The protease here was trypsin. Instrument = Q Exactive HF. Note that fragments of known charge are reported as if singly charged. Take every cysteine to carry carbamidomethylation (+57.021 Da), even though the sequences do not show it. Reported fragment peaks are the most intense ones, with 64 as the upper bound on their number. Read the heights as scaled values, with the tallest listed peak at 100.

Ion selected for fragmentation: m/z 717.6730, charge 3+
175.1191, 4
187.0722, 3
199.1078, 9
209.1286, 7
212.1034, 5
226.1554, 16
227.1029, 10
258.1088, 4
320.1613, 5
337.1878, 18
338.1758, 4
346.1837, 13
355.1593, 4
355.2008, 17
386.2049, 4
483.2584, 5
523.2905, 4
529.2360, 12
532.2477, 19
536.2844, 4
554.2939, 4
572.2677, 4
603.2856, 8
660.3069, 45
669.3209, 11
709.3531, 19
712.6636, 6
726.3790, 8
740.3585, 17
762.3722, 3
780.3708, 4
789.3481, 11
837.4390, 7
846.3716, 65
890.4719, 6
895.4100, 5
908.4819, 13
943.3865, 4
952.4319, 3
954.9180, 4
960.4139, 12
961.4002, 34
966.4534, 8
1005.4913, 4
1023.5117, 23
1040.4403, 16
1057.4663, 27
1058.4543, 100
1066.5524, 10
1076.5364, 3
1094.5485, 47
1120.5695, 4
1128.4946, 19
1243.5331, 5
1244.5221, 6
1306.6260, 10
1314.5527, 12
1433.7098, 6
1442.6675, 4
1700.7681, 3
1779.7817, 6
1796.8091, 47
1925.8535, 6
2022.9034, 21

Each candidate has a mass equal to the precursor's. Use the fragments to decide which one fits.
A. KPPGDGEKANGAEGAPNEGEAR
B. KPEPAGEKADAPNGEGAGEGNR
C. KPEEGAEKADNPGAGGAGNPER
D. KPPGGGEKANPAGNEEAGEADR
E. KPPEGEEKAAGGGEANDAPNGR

B, namely KPEPAGEKADAPNGEGAGEGNR.

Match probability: 0.99
What each peak is: 175.1191 y1; 346.1837 y3; 532.2477 y5; 603.2856 y6; 660.3069 y7; 789.3481 y8; 846.3716 y9; 960.4139 y10; 1057.4663 y11; 529.2360 y11 2+; 1128.4946 y12; 1243.5331 y13; 1442.6675 y15; 1796.8091 y19; 1925.8535 y20; 2022.9034 y21; 226.1554 b2; 355.2008 b3; 523.2905 b5; 709.3531 b7; 837.4390 b8; 908.4819 b9; 1023.5117 b10; 1094.5485 b11; 943.3865 y10-NH3; 1040.4403 y11-NH3; 1779.7817 y19-NH3; 954.9180 y20-NH3 2+; 209.1286 b2-NH3; 337.1878 b3-H2O; 338.1758 b3-NH3; 890.4719 b9-H2O; 1005.4913 b10-H2O; 1076.5364 b11-H2O; 1066.5524 a11; 187.0722 internal GE; 199.1078 internal PE-CO; 212.1034 internal PN; 227.1029 internal PE; 258.1088 internal AGE; 355.1593 internal EPAG; 386.2049 internal AGEK; 483.2584 internal PAGEK; 554.2939 internal PAGEKA